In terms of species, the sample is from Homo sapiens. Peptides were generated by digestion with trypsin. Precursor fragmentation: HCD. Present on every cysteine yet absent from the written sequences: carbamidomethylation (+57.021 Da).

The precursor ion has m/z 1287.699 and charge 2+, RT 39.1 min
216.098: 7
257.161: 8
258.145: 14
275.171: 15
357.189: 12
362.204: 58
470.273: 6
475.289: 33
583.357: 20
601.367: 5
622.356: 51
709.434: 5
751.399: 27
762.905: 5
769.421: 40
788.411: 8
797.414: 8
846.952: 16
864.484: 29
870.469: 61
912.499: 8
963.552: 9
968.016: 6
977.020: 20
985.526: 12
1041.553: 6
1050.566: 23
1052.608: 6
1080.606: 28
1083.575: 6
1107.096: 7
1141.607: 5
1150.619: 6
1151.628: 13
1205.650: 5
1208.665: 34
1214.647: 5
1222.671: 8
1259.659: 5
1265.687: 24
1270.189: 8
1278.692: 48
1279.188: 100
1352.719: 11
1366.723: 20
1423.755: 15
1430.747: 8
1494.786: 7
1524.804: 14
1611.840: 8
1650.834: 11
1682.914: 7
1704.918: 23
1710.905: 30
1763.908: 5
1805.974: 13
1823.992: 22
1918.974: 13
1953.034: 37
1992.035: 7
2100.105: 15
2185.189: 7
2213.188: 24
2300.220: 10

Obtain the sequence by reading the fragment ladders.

For precursor m/z 1287.699 and charge 2+: neutral mass 2573.383 Da.

y fragments, read from the C-terminus, starting with one water and one proton (19.018):
y2 275.171: +256.153 = a gap (could be K + Q, in either order)
y3 362.204: +87.033 = S
y4 475.289: +113.085 = L/I
y5 622.356: +147.067 = F
y6 751.399: +129.043 = E
y7 864.484: +113.085 = L/I
y8 963.552: +99.068 = V
y10 1151.628: +188.076 = a gap (could be G + M, or S + T, in either order)
y11 1222.671: +71.043 = A
y13 1366.723: +144.052 = a gap (could be G + S, in either order)
y14 1494.786: +128.063 = Q
y16 1704.918: +210.132 = a gap (could be L/I + P, in either order)
y17 1805.974: +101.056 = T
y(n) 1992.035: +186.061 = a gap (could be W, or A + D, or E + G, in either order)
From the final y ion to the full peptide (MH+): 582.36 = an unread stretch

Reading from the N-terminal end, the b series starts at a proton (1.007):
b(n) 357.189: +356.182 = an unread stretch
b(n) 470.273: +113.084 = L/I
b(n) 583.357: +113.084 = L/I
b(n) 769.421: +186.064 = a gap (could be W, or A + D, or E + G, in either order)
b(n) 870.469: +101.048 = T
b(n) 1080.606: +210.137 = a gap (could be L/I + P, in either order)
b(n) 1208.665: +128.059 = Q
b(n) 1265.687: +57.022 = G
b(n) 1352.719: +87.032 = S
b(n) 1423.755: +71.036 = A
b(n) 1524.804: +101.049 = T
b(n) 1611.840: +87.036 = S
b(n) 1710.905: +99.065 = V
b(n) 1823.992: +113.087 = L/I
b(n) 1953.034: +129.042 = E
b(n) 2100.105: +147.071 = F
b(n) 2213.188: +113.083 = L/I
b(n) 2300.220: +87.032 = S
Taking water and the last b ion from MH+ leaves 256.16 = a gap (could be K + Q, in either order)

That gives [356.182 Da]LL[186.064 Da]T[210.137 Da]QGSATSVLEFLS[256.153 Da]; these steps do not settle the rest. L = Leu or Ile.

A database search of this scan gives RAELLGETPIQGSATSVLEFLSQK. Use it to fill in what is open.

356.182: RAE, 356.181 by calculation
186.064: GE, 186.064 by calculation
210.137: PI, 210.137 by calculation
256.153: QK, 256.154 by calculation
Its calculated mass is 2573.370 Da, and the precursor gives 2573.383.

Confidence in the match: 99%
Interpreted peaks: parent-NH3++ = 1279.188, b8 = 870.469, y3 = 362.204, y5 = 622.356, parent-H2O++ = 1278.692, b7 = 769.421, b19 = 1953.034, b11 = 1208.665, y4 = 475.289, b17 = 1710.905, y7 = 864.484, b10 = 1080.606, y6 = 751.399, b21 = 2213.188, b12 = 1265.687, y16 = 1704.918, b18 = 1823.992, b5 = 583.357, b19++ = 977.020, y13 = 1366.723, b17-H2O++ = 846.952, b20 = 2100.105, b14 = 1423.755, y2 = 275.171, b15 = 1524.804, y2-NH3 = 258.145, y10 = 1151.628, y17 = 1805.974, b3 = 357.189, b13 = 1352.719, b22 = 2300.220, y8 = 963.552, y11 = 1222.671, y2-H2O = 257.161, b16 = 1611.840, b16-H2O++ = 797.414, b18++ = 912.499, y14 = 1494.786, a17 = 1682.914, int SQ = 216.098, a21 = 2185.189, y19 = 1992.035, b21++ = 1107.096, b4 = 470.273, b22++ = 1150.619, a10 = 1052.608, y18++ = 968.016, b20-H2O++ = 1041.553, b15++ = 762.905, b23++ = 1214.647, y11-NH3 = 1205.650, b22-H2O++ = 1141.607